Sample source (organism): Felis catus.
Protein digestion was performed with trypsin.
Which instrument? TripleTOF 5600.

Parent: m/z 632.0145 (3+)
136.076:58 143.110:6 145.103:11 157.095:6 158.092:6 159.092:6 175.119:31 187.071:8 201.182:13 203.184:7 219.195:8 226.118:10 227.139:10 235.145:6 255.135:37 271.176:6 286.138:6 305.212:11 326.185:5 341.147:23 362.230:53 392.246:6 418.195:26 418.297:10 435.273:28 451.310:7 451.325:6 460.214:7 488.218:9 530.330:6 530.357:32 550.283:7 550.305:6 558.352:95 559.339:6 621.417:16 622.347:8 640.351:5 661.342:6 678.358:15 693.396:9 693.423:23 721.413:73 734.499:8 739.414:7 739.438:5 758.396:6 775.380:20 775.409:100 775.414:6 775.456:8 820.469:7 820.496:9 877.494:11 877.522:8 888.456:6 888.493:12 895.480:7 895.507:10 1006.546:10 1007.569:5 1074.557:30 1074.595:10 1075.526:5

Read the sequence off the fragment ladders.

For the precursor at m/z 632.0145 in charge state 3+, the neutral mass is 1893.022 Da.

y-ion series, C-terminus onward, starting at 19.018 (water plus a proton):
y1 175.119: +156.101 = R
y3 435.273: +260.154 = a mass that would fit F + L/I
y4 550.305: +115.032 = D
y5 678.358: +128.053 = Q
y6 775.409: +97.051 = P
y7 888.493: +113.084 = L/I
y 1074.557: +186.064 = a mass that would fit W, or A + D, or E + G
Gap from the last y ion to MH+: 819.47 = a stretch of undetermined residues

Take a proton (1.007) as the start and read the b series from the N-terminus:
b1 362.230: +361.223 = G with the terminal +304.21
b3 558.352: +196.122 = a mass that would fit P + V
b4 721.413: +163.061 = Y
b5 820.496: +99.083 = V
b6 877.522: +57.026 = G
b7 1006.546: +129.024 = E

These singly charged ions give only part of the sequence: [iTRAQ8plex]-G<gap 196.122>YVGELPQD<gap 260.154>R. L is written for L/I.

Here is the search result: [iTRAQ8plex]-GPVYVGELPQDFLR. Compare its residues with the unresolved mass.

Gap 196.122 -> PV (196.121)
Gap 260.154 -> FL (260.152)
Its calculated mass is 1893.030 Da, and the precursor gives 1893.022.

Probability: 0.99
Peak assignments:
mz,ion
775.409,y6
558.352,b3
721.413,b4
136.076,imm(Y)
362.230,b1
530.357,a3
175.119,y1
1074.557,y9
435.273,y3
341.147,int(PQD)
693.423,a4
678.358,y5
888.493,y7
305.212,intact tag
226.118,int(PQ)
1006.546,b7
820.496,b5
187.071,int(GE)
877.522,b6
157.095,int(VG)
158.092,y1-NH3
758.396,y6-NH3
550.305,y4
661.342,y5-NH3
286.138,int(VGE)
271.176,y2-NH3